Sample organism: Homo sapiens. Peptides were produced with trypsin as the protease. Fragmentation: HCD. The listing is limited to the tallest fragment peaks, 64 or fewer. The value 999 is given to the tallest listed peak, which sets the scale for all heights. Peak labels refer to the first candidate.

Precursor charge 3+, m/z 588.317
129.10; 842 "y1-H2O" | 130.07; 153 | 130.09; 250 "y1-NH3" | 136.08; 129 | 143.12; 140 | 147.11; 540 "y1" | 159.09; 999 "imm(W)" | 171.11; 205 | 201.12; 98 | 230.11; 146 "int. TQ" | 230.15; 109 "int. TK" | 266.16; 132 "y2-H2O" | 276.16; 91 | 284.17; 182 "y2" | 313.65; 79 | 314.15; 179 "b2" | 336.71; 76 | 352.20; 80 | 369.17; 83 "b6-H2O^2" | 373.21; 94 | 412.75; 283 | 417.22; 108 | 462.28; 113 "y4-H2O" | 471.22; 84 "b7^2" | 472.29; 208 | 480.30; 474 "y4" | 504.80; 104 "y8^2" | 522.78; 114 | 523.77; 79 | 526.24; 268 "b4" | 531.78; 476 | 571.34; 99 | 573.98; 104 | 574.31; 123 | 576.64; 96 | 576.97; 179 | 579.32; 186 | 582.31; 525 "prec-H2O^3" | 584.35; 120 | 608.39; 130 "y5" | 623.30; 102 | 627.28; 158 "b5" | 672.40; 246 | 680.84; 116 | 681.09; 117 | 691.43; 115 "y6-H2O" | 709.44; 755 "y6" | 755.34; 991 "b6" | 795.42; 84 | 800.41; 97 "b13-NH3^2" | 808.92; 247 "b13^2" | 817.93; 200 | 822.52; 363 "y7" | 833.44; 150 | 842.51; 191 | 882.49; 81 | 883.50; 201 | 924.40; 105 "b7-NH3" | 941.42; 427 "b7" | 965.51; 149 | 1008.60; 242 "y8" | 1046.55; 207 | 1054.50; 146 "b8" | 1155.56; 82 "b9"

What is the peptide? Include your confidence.
(carb)-RNPDTQWITKPVHK
Confidence in the match: very strong
Not ruled out: none found

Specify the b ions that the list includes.
b2, b4, b5, b6, b7, b8, b9 and b13.

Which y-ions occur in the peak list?
y1, y2, y4, y5, y6, y7 and y8.

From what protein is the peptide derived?
Large ribosomal subunit protein eL15 (RPL15, P61313), residues 144 to 157.